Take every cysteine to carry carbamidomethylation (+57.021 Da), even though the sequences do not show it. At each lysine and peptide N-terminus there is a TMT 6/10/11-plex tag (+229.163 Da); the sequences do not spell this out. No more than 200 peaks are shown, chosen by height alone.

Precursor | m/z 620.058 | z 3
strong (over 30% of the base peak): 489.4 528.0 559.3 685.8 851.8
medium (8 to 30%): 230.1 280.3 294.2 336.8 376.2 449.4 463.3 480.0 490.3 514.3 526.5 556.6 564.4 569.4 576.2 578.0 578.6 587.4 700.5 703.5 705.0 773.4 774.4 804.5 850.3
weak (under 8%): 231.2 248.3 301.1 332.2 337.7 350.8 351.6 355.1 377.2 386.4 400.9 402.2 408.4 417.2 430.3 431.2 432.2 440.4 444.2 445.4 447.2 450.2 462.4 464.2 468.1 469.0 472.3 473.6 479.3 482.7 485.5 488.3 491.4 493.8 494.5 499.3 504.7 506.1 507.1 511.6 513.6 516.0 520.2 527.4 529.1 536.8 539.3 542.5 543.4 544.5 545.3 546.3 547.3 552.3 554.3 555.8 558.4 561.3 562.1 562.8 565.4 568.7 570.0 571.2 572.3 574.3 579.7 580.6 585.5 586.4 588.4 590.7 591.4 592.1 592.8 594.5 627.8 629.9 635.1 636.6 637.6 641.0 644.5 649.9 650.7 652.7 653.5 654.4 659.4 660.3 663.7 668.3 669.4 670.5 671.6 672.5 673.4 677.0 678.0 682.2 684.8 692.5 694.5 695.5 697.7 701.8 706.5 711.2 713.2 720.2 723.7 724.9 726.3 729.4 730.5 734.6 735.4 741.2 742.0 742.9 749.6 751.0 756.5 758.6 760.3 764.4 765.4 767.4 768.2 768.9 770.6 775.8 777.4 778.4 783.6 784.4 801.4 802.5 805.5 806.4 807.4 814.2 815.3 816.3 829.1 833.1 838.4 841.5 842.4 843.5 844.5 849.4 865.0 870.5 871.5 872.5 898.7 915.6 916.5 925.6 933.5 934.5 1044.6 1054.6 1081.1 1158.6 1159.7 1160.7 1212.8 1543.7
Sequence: KLPQETVDLK, 99%
Bonds covered: 7 of 9
Measured neutral mass: 1857.152 Da
Order not fixed by the main ion series: P3-Q4, V7-D8
Peaks accounted for:
294.2  b1 2+
376.2  y1
377.2  y1 iso1
463.3  b4 2+
489.4  y2
490.3  y2 iso1
528.0  b5 2+
559.3  a1
569.4  b6-H2O 2+
578.6  b6 2+
587.4  b1
588.4  b1 iso1
672.5  a2
685.8  b8 2+
700.5  b2
703.5  y4
742.0  b9 2+
804.5  y5
805.5  y5 iso1
933.5  y6
934.5  y6 iso1
1158.6  y8
1159.7  y8 iso1

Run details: The specimen is from Pelagomonas calceolata. Digestion enzyme: trypsin. Run on LTQ Orbitrap Velos, fragmented with CID. Fragment m/z values are accurate only to about 0.5.